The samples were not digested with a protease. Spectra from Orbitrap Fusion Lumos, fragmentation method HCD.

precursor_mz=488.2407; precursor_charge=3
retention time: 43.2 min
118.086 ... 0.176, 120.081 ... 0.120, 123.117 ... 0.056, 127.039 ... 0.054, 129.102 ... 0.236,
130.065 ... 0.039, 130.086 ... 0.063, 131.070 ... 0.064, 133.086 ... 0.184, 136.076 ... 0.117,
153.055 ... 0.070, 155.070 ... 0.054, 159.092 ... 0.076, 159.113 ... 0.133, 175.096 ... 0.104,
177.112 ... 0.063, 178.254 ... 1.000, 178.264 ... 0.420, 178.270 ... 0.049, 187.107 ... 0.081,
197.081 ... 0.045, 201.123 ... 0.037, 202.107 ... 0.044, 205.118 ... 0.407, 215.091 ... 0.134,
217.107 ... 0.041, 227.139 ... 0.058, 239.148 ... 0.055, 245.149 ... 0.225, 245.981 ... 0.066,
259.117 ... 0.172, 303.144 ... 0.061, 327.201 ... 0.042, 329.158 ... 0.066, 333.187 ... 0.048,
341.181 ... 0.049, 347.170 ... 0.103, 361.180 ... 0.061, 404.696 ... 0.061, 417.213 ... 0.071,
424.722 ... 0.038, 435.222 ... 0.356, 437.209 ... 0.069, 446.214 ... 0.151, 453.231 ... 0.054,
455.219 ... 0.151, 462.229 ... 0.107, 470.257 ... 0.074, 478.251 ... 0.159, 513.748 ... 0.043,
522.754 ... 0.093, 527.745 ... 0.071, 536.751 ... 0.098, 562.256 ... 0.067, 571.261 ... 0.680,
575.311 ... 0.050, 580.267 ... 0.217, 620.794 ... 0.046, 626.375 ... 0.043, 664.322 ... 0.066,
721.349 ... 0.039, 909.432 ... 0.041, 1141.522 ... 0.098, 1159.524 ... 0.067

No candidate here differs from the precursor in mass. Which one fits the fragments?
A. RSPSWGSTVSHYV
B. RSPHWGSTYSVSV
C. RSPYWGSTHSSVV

B; RSPHWGSTYSVSV.

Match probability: 99%
Labelled peaks: 118.086 is y1; 205.118 is y2; 478.251 is b4; 721.349 is b6; 361.180 is b6²⁺; 404.696 is b7²⁺; 909.432 is b8; 455.219 is b8²⁺; 536.751 is b9²⁺; 1159.524 is b10; 580.267 is b10²⁺; 187.107 is y2-H2O; 446.214 is b8-H2O²⁺; 527.745 is b9-H2O²⁺; 1141.522 is b10-H2O; 571.261 is b10-H2O²⁺; 620.794 is b11-H2O²⁺; 136.076 is Imm-Y; 159.092 is Imm-W